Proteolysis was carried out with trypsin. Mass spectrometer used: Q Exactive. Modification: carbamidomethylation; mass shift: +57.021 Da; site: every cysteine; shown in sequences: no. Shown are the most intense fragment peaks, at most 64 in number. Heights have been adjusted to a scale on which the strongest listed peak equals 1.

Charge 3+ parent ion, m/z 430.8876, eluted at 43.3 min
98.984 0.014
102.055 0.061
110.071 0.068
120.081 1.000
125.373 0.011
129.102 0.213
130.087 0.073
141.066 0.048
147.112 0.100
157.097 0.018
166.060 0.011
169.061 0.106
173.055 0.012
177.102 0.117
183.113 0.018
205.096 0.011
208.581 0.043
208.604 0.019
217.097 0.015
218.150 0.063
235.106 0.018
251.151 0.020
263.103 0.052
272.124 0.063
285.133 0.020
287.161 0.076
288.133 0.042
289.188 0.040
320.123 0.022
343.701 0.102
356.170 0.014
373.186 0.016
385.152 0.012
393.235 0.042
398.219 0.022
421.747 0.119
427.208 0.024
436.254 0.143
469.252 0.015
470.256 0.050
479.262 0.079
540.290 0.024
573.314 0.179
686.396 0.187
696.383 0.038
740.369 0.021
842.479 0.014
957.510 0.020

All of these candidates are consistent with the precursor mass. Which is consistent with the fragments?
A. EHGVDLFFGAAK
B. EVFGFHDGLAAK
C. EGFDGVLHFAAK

It is C, EGFDGVLHFAAK.

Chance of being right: 99%
Identified fragments: 102.055 a1 | 110.071 Imm-H | 120.081 Imm-F | 129.102 y1-H2O | 130.087 y1-NH3 | 147.112 y1 | 157.097 internal GV | 169.061 b2-H2O | 173.055 internal DG | 177.102 internal GF-CO | 205.096 internal GF | 218.150 y2 | 235.106 internal FD-CO | 251.151 internal LH | 263.103 internal FD | 272.124 internal DGV | 285.133 internal HF | 287.161 y5++ | 289.188 y3 | 320.123 internal GFD | 343.701 y6++ | 356.170 internal HFA | 393.235 y7++ | 398.219 internal LHF | 421.747 y8++ | 427.208 internal HFAA | 436.254 y4 | 469.252 internal LHFA | 470.256 y9-H2O++ | 479.262 y9++ | 573.314 y5 | 686.396 y6 | 842.479 y8 | 957.510 y9